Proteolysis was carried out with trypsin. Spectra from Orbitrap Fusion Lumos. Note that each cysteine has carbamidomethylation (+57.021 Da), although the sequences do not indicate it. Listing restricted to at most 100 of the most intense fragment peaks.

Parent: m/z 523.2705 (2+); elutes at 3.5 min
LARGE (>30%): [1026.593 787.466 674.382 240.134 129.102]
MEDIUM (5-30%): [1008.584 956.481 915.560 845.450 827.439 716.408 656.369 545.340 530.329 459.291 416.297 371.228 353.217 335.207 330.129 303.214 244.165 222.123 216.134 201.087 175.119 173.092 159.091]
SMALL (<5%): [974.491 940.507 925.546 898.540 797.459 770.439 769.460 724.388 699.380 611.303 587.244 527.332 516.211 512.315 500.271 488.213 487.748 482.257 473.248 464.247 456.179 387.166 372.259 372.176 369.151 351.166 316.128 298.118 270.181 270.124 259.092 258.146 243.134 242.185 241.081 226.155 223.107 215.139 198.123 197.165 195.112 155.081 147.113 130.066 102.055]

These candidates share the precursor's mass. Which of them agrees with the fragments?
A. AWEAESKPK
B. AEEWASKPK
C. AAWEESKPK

B
In terms of matched b and y ions, the counts are 8 for A, 13 for B and 7 for C.

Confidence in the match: very high, 99%
Explained peaks: 147.113 [y1], 244.165 [y2], 372.259 [y3], 459.291 [y4], 530.329 [y5], 716.408 [y6], 845.450 [y7], 974.491 [y8], 487.748 [y8(2+)], 201.087 [b2], 330.129 [b3], 516.211 [b4], 587.244 [b5], 129.102 [y1-H2O], 226.155 [y2-H2O], 512.315 [y5-H2O], 699.380 [y6-NH3], 827.439 [y7-H2O], 956.481 [y8-H2O], 173.092 [a2], 488.213 [a4], 387.166 [internal EWA], 473.248 [internal WASK], 102.055 [E immonium], 159.091 [W immonium]